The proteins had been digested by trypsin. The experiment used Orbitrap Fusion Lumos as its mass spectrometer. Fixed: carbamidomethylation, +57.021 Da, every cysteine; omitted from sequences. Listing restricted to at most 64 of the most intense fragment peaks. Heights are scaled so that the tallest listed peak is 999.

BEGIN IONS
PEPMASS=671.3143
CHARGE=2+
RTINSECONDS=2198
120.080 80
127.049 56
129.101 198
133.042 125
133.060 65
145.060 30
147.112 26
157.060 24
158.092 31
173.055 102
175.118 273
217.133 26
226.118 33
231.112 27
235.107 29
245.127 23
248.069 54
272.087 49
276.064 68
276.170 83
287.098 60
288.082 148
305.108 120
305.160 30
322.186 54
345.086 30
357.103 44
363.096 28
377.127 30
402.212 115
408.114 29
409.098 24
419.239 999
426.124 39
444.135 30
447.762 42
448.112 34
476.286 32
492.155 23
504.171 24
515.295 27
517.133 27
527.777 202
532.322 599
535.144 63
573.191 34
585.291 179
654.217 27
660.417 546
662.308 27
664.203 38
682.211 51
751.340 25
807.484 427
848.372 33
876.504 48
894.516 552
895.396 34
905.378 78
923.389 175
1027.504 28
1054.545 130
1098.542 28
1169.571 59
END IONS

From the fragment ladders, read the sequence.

Charge 2+ and m/z 671.3143 put the neutral mass of the precursor at 1340.614 Da.

Starting from water plus a proton (19.018), the y series reads from the C-terminus:
y1 175.118: +156.100 = R
y2 322.186: +147.068 = F
y3 419.239: +97.053 = P
y4 532.322: +113.083 = L/I
y5 660.417: +128.095 = K
y6 807.484: +147.067 = F
y7 894.516: +87.032 = S
y8 1054.545: +160.029 = C(+57.02)
y9 1169.571: +115.026 = D
Between the last y ion and the whole peptide (MH+): 172.05 = a gap consistent with D + G

b series from the N-terminal end, starting value H+ (1.007):
b2 173.055: +172.048 = a gap consistent with D + G
b3 288.082: +115.027 = D
b4 448.112: +160.030 = C(+57.02)
b5 535.144: +87.032 = S
b6 682.211: +147.067 = F
b8 923.389: +241.178 = a gap consistent with K + L/I
Taking water and the last b ion from MH+ leaves 400.22 = a gap of unknown composition

Partial sequence: [172.048]DCSFKLPFR. Read L as L or I.

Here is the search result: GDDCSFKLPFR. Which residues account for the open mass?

172.048: GD, 172.048 by calculation
The peptide's calculated mass is 1340.618 Da.

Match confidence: 99%
Annotated peaks: y1+ = 175.12, y2+ = 322.19, y3+ = 419.24, y4+ = 532.32, y5+ = 660.42, y6+ = 807.48, y7+ = 894.52, y7++ = 447.76, y8+ = 1054.55, y8++ = 527.78, y9+ = 1169.57, y9++ = 585.29, b2+ = 173.06, b3+ = 288.08, b4+ = 448.11, b5+ = 535.14, b6+ = 682.21, b8+ = 923.39, y1-NH3+ = 158.09, y2-NH3+ = 305.16, y3-NH3+ = 402.21, y4-NH3+ = 515.30, y7-H2O+ = 876.50, b5-H2O+ = 517.13, b6-H2O+ = 664.20, b8-H2O+ = 905.38, a2+ = 145.06, a6+ = 654.22, a8+ = 895.40, precursor-H2O++ = 662.31, int(PF-CO) = 217.13, int(SF) = 235.11, int(PF) = 245.13, int(CS) = 248.07, int(DC) = 276.06, int(FK) = 276.17, int(DCS-H2O) = 345.09, int(DCS) = 363.10, int(SFKL) = 476.29, Imm-F = 120.08, Imm-C(cam) = 133.04